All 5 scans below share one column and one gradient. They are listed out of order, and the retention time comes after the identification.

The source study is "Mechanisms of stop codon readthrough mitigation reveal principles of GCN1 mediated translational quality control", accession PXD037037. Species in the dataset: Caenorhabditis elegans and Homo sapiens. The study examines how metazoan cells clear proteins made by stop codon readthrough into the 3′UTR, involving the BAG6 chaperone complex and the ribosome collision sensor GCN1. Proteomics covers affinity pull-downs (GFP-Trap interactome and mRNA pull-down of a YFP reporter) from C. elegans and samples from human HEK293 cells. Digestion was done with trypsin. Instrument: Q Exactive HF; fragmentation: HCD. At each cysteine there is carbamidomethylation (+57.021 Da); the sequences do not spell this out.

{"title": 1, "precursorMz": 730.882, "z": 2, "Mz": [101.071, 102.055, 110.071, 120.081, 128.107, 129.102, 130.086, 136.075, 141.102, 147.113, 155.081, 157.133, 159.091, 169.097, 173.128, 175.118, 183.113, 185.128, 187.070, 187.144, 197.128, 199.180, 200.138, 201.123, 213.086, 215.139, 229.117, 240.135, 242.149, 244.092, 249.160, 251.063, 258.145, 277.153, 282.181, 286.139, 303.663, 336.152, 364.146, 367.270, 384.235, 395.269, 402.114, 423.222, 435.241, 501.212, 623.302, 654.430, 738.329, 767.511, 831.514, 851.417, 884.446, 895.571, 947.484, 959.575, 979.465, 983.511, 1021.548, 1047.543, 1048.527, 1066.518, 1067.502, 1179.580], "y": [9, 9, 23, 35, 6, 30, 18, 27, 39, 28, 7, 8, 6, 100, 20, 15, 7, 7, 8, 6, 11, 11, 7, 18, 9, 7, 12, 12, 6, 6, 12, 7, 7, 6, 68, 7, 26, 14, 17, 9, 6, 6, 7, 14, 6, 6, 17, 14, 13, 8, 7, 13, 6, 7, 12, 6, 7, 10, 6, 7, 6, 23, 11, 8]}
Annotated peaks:
mz,ion
101.071,immonium Q
102.055,immonium E
120.081,immonium F
129.102,y1-H2O
130.086,y1-NH3
141.102,a2
147.113,y1
157.133,internal AL-CO
169.097,b2
173.128,internal LS-CO
183.113,internal LS-H2O
185.128,internal AL
187.070,internal DA
201.123,internal LS
229.117,internal ID
242.149,internal QI
258.145,y2-H2O
282.181,b3
367.270,a4
395.269,b4
423.222,y3
623.302,y5
738.329,y6
851.417,y7
979.465,y8
1066.518,y9
1179.580,y10
Plausible peptides:
- PALLSQIDAEFEK	99%
Elution time: 92.7 minutes

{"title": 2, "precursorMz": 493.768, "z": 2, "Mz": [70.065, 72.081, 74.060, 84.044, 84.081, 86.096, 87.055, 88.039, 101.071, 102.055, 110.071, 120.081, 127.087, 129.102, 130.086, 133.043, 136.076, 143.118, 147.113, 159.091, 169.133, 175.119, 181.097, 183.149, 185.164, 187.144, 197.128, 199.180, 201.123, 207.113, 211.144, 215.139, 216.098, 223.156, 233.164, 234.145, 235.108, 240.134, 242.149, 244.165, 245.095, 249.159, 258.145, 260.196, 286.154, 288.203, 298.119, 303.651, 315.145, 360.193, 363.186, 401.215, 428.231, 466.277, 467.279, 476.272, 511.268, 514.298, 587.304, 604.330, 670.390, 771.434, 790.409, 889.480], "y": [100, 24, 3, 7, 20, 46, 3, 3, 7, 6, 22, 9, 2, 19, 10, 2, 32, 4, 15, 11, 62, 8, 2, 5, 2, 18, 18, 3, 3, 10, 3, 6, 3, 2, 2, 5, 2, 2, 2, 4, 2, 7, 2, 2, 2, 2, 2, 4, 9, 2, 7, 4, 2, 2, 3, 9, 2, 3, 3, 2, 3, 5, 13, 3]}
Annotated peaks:
mz,ion
70.065,immonium P
72.081,immonium V
84.044,immonium E-H2O
84.081,immonium K-NH3
86.096,immonium L/I
101.071,immonium Q
102.055,immonium E
129.102,y1-H2O
130.086,y1-NH3
147.113,y1
159.091,immonium W
169.133,a2
197.128,b2
201.123,internal LS
242.149,internal QL
258.145,y2-H2O
286.154,internal VW
315.145,internal WQ
363.186,y3
428.231,internal WQL
476.272,y4
511.268,b4
587.304,y5-NH3
604.330,y5
790.409,y6
889.480,y7
Plausible peptides:
- PVWQLSEK	99%
Elution time: 52.1 minutes

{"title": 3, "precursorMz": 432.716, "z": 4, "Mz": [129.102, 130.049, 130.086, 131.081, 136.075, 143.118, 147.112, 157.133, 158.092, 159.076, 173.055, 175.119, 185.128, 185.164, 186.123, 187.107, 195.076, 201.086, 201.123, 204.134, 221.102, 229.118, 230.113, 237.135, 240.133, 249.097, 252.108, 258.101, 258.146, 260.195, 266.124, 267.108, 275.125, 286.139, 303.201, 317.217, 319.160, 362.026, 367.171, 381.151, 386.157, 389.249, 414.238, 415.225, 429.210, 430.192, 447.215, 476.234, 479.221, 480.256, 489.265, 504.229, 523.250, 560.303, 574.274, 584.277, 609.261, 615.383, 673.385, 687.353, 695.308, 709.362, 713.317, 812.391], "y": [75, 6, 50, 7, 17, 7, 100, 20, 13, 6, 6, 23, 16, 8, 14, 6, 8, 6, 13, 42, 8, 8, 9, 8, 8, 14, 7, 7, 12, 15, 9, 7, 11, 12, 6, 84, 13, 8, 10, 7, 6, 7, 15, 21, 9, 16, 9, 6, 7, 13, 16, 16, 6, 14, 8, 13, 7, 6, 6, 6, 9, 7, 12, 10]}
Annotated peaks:
mz,ion
129.102,y1-H2O
130.086,y1-NH3
147.112,y1
186.123,y2-H2O
187.107,y2-NH3
204.134,y2
230.113,b2
319.160,y3
367.171,b3
381.151,internal HQN(+0.98)
429.210,y4-H2O
430.192,y4-NH3
447.215,y4
476.234,a4
504.229,b4
584.277,y5
695.308,y6-H2O
713.317,y6
812.391,y7
Plausible peptides:
- TQHHVEALVEHQN(+0.98)GK	99%
Elution time: 17.2 minutes

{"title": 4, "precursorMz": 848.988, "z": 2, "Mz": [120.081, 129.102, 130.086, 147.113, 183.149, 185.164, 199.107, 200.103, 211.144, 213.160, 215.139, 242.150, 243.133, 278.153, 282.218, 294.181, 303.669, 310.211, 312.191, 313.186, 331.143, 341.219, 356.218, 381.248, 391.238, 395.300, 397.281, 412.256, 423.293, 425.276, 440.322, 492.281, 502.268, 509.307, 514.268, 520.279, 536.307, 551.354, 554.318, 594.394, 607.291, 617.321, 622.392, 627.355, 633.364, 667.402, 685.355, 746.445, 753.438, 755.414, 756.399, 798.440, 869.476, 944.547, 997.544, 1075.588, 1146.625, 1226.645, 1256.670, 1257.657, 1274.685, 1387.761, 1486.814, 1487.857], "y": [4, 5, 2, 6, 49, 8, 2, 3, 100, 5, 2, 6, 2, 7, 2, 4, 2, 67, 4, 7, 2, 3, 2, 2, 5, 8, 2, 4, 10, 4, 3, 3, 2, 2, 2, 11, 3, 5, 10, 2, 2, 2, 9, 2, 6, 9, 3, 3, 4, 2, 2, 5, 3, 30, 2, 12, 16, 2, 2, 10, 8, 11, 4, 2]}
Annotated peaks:
mz,ion
129.102,y1-H2O
130.086,y1-NH3
147.113,y1
183.149,a2
185.164,internal LV-CO
199.107,internal PT
200.103,internal QA
211.144,b2
213.160,internal LV
215.139,internal TL
242.150,internal IQ
243.133,internal IE
278.153,y2
282.218,a3
294.181,internal PTL-H2O
310.211,b3
312.191,internal PTL
313.186,internal IQA
331.143,internal QAM
341.219,internal VIQ
356.218,internal LIE
391.238,y3
395.300,a4
412.256,internal VIQA
423.293,b4
425.276,internal PTLI
502.268,y4-H2O
520.279,y4
551.354,b5
554.318,internal PTLIE
594.394,a6
622.392,b6
633.364,y5
667.402,internal PTLIEL
746.445,y6
753.438,b7
944.547,y8
1075.588,y9
1146.625,y10
1256.670,y11-H2O
1257.657,y11-NH3
1274.685,y11
1387.761,y12
Plausible peptides:
- PLVIQAMPTLIELMK	99%
Elution time: 131.8 minutes

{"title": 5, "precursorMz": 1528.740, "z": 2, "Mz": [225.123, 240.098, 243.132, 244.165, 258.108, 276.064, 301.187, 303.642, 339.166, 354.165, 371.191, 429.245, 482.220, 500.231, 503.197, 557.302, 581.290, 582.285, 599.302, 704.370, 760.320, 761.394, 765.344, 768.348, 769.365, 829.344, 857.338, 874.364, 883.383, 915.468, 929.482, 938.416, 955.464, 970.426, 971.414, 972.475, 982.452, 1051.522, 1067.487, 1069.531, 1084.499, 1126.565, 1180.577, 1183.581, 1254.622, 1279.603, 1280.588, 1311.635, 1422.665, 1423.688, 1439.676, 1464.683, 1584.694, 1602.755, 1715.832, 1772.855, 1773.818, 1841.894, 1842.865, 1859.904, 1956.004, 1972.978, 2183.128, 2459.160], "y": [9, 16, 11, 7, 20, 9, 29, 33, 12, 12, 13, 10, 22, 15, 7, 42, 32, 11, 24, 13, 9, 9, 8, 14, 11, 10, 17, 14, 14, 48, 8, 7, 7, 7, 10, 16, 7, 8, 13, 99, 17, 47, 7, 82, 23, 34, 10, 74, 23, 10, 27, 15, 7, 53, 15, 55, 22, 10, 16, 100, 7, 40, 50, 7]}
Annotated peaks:
mz,ion
225.123,b2-H2O
240.098,internal EQ-H2O
243.132,b2
244.165,y2
258.108,internal EQ
276.064,internal CN(+0.98)
301.187,y3
354.165,b3-H2O
371.191,internal LEQ
429.245,y4
482.220,b4-H2O
500.231,b4
557.302,y6
581.290,b5-H2O
582.285,b5-NH3
599.302,b5
704.370,y7
761.394,y8
857.338,b7-NH3
874.364,b7
915.468,y10
955.464,y11-NH3
971.414,b8
972.475,y11
1067.487,b9-NH3
1069.531,y12
1084.499,b9
1126.565,y13
1180.577,b10-NH3
1183.581,y14
1254.622,y15
1311.635,y16
1422.665,y17-NH3
1439.676,y17
1602.755,y18
1715.832,y19
1772.855,y20
1841.894,y21-H2O
1842.865,y21-NH3
1859.904,y21
1972.978,y22
2183.128,y24
Plausible peptides:
- ELEQVCN(+0.98)PIISGLYQGAGGPGPGGFGAQGPK	99%
Elution time: 111.3 minutes